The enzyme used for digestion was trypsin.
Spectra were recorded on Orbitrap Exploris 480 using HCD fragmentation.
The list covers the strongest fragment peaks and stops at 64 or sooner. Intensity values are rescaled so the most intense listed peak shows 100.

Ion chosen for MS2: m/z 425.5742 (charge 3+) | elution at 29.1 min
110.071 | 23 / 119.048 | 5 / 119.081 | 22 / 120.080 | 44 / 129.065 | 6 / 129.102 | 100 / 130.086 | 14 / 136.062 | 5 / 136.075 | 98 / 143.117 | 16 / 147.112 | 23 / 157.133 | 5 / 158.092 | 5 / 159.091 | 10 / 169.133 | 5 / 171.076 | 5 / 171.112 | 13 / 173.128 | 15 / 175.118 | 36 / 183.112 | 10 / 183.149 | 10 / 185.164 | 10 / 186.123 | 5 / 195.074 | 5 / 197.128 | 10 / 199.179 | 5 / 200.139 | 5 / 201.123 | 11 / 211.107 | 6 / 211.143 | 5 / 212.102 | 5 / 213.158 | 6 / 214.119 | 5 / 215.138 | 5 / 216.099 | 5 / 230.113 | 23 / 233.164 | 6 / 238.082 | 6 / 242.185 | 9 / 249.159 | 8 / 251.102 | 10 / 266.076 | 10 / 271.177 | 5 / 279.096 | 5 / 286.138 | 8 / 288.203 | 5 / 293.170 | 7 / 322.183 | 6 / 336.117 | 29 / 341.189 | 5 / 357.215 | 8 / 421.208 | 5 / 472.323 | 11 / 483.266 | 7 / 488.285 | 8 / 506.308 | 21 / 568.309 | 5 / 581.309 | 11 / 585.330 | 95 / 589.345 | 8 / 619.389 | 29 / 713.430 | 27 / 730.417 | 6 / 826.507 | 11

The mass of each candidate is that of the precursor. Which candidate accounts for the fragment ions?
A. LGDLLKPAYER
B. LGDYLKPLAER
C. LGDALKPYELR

B = LGDYLKPLAER. In terms of matched b and y ions, the counts are 4 for A, 10 for B and 5 for C.

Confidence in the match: 99%
Explained peaks:
imm. Y 136.075
a2+ 143.117
y1-NH3+ 158.092
b2+ 171.112
y1+ 175.118
b3+ 286.138
y5++ 293.170
int. GDY 336.117
y6++ 357.215
y4+ 488.285
y5-NH3+ 568.309
y10++ 581.309
y5+ 585.330
y6+ 713.430
y7+ 826.507